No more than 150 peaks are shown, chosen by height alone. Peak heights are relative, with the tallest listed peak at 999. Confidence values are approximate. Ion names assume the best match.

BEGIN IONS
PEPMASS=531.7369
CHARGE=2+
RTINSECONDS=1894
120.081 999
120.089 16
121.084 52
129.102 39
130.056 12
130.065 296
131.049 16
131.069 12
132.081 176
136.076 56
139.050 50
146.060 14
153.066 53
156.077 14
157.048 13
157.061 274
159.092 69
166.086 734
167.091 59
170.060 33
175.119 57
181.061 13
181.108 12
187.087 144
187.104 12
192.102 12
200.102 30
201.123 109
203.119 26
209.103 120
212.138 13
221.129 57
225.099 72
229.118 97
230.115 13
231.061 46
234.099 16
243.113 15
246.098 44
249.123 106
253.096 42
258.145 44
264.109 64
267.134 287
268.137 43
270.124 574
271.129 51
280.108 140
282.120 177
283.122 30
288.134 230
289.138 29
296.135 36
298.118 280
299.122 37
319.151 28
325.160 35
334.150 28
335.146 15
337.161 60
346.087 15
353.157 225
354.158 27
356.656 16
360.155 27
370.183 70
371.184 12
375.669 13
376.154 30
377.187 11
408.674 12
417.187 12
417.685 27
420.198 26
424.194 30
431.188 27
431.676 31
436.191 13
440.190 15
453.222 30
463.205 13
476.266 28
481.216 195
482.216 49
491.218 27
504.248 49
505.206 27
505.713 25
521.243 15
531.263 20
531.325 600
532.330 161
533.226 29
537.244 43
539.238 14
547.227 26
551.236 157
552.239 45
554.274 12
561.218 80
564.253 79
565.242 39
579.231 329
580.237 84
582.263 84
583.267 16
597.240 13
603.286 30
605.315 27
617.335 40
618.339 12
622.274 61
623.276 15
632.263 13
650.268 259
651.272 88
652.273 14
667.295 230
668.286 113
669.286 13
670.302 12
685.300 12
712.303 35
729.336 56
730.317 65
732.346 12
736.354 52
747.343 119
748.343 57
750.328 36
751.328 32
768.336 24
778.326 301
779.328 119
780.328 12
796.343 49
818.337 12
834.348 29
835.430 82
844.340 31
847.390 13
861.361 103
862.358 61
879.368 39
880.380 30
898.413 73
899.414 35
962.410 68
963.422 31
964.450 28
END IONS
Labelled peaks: y1 +F at 166.086, y2 +T at 267.134, y5 +HAQ at 603.286, y7 +GS at 747.343, b5 at 597.240, b6 +A at 668.286, b7 +Q at 796.343, y2-H2O at 249.123, y3-H2O at 377.187, y7-H2O at 729.336, y7-NH3 at 730.317, b2-H2O at 298.118, b5-H2O at 579.231, b6-H2O at 650.268, b7-H2O at 778.326, b8-H2O at 879.368, b8-H2O(2+) at 440.190, a2 at 288.134, internal HA-CO at 181.108, internal AQ at 200.102, internal HA at 209.103, internal SH at 225.099, internal QT at 230.115, internal GSH-H2O at 264.109, internal GSH at 282.120, internal SHA at 296.135, internal HAQ at 337.161, internal GSHA at 353.157, internal SHAQ at 424.194, imm(F) at 120.081, imm(W) at 159.092, imm(F) M+1 at 121.084, y1 M+1 at 167.091, y2 M+1 at 268.137, internal GSH M+1 at 283.122, a2 M+1 at 289.138, b2-H2O M+1 at 299.122, internal GSHA M+1 at 354.158, b5-H2O M+1 at 580.237, b6-H2O M+1 at 651.272, b6-H2O M+2 at 652.273, b6 M+1 at 669.286, y7 M+1 at 748.343, b7-H2O M+1 at 779.328, b7-H2O M+2 at 780.328, b8-H2O M+1 at 880.380
Sequences that fit: {"EWGSHAQTF": "firm"}
Modified residues: none | Formula: C48H63N13O15 | Calculated mass: 1061.4567 Da | Backbone bonds with an ion: 6 of 8 | Taxon: Bos taurus | Observed mass: 1061.459 Da | Termini: one end was not made by the enzyme | Residues whose order the peaks leave open: E1-W2, G3-S4

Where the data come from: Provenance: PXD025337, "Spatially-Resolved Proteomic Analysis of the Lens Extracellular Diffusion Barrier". Sampled organism(s): Bos taurus. The study characterises proteins that may form the extracellular diffusion barrier in the bovine lens. Three regions of the lens cortex, defined by dye penetration, were isolated by laser capture microdissection. Soluble and insoluble protein fractions from each region were compared by quantitative proteomics. Digestion enzyme: trypsin. Spectra were acquired by HCD fragmentation; the instrument was Q Exactive Plus.